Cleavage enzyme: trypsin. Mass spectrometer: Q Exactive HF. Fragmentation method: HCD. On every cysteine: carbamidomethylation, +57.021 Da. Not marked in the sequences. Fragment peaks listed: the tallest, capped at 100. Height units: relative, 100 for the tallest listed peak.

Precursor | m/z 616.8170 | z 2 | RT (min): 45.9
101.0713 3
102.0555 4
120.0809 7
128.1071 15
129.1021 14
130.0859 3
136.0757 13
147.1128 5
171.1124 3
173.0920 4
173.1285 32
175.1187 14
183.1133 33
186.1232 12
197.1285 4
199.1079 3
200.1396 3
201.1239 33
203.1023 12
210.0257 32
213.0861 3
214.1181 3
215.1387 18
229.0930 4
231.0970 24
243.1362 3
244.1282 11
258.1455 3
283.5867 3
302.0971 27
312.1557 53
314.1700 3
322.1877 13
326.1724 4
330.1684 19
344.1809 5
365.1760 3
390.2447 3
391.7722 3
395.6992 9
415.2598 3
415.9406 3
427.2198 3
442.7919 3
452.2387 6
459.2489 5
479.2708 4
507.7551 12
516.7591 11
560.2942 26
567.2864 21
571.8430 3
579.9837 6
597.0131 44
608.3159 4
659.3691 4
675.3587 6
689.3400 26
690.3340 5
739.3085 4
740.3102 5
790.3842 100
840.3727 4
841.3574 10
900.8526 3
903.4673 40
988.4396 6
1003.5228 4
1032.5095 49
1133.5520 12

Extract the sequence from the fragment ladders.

The neutral mass is 1231.619 Da for the 2+ precursor at m/z 616.8170.

In the y series, reading runs from the C-terminus and begins at water plus a proton (19.018):
y1 175.1187: +156.1009 = R
y2 322.1877: +147.0690 = F
y3 459.2489: +137.0612 = H
y4 560.2942: +101.0453 = T
y5 689.3400: +129.0458 = E
y6 790.3842: +101.0442 = T
y7 903.4673: +113.0831 = L/I
y8 1032.5095: +129.0422 = E
y9 1133.5520: +101.0425 = T
End of the y ladder to MH+: 99.07 = V

b series, N-terminal residue first, counted from a proton (1.007):
b2 201.1239: +200.1166 = a gap, perhaps L/I + S, or T + V
b3 330.1684: +129.0445 = E

We match the spectrum to VTEITETHFR, calculated mass 1231.620 Da. Caveat: nothing in these steps tells L from I.

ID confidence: very high, 99%
Fragment ions: [(175.1187, "y1"), (322.1877, "y2"), (459.2489, "y3"), (560.2942, "y4"), (689.3400, "y5"), (790.3842, "y6"), (395.6992, "y6^2"), (903.4673, "y7"), (452.2387, "y7^2"), (1032.5095, "y8"), (516.7591, "y8^2"), (1133.5520, "y9"), (567.2864, "y9^2"), (201.1239, "b2"), (330.1684, "b3"), (507.7551, "y8-H2O^2"), (183.1133, "b2-H2O"), (312.1557, "b3-H2O"), (173.1285, "a2"), (197.1285, "internal IT-H2O"), (203.1023, "internal TE-CO"), (213.0861, "internal TE-H2O"), (215.1387, "internal IT"), (231.0970, "internal TE"), (243.1362, "internal EI"), (326.1724, "internal TEI-H2O"), (344.1809, "internal TEI"), (102.0555, "immonium E"), (120.0809, "immonium F")]